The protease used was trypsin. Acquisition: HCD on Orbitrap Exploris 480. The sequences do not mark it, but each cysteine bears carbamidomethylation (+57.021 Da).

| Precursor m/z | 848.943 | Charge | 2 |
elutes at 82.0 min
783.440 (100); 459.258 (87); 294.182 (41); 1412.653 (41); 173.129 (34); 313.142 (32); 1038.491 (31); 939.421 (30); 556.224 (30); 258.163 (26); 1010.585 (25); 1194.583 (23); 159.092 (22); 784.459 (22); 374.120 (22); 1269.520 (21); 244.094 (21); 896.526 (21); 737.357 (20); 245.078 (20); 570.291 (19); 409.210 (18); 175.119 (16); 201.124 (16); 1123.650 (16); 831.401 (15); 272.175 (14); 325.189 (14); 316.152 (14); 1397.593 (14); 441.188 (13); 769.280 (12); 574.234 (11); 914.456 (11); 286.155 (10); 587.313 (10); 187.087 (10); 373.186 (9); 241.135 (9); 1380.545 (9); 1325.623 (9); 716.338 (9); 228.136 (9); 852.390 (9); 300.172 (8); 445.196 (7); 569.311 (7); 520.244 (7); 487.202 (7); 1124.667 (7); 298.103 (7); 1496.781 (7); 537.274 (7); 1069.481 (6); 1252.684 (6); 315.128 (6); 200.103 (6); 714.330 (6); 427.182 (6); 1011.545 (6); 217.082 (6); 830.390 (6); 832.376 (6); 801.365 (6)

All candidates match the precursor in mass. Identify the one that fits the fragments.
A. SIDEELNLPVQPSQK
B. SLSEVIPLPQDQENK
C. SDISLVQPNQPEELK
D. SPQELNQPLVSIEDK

(A)
Matching the b and y ions to the spectrum gives 13 for A, 2 for B, 1 for C and 0 for D.

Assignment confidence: confident, 99%
What each peak is: 173.129 a2; 201.124 b2; 316.152 b3; 325.189 internal-NLP; 374.120 internal-DEE; 427.182 b4-H2O; 445.196 b4; 459.258 y4; 487.202 internal-IDEE; 556.224 b5-H2O; 569.311 y5-H2O; 570.291 y5-NH3; 574.234 b5; 587.313 y5; 783.440 y7; 801.365 b7; 896.526 y8; 914.456 b8; 1123.650 y10; 1252.684 y11; 1496.781 y13